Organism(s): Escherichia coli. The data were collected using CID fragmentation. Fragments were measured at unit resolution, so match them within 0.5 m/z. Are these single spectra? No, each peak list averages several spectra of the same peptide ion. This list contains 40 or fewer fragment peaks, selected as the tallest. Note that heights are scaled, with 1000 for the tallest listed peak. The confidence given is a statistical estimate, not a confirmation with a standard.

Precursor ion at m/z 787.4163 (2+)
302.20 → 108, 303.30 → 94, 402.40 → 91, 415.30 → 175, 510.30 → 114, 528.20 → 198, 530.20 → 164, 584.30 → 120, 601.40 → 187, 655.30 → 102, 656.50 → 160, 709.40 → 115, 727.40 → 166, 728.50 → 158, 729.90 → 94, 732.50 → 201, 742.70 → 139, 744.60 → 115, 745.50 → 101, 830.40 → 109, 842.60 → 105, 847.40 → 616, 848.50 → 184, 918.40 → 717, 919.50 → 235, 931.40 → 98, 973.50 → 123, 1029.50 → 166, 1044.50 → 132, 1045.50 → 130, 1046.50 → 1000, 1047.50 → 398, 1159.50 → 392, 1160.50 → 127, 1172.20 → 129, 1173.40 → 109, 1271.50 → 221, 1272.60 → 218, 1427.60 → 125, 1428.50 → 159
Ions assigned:
ion	m/z
b3	302.20
y4	402.40
b4	415.30
b5-H2O	510.30
b5	528.20
y5	530.20
y6-NH3	584.30
y6	601.40
b6	656.50
b7-H2O	709.40
b7	727.40
y7	732.50
y8-NH3	830.40
b8	842.60
y8	847.40
y8 13C	848.50
y9	918.40
y9 13C	919.50
b9	973.50
y10-NH3	1029.50
b10	1044.50
y10	1046.50
y10 13C	1047.50
y11	1159.50
y11 13C	1160.50
b12	1271.50
b14	1427.60
Leading candidate: TAELIQADMAQVGVK (prob. 99%)
PTMs: none
Monoisotopic mass: 1572.8181 Da
Share of listed intensity explained: 80%
Backbone bonds with an ion: 11 of 14
From protein: Probable ABC transporter periplasmic-binding protein SapA (sapA, Q47622)
Protein positions: 396-410
Residues whose order the peaks leave open: T1-E3, G13-V14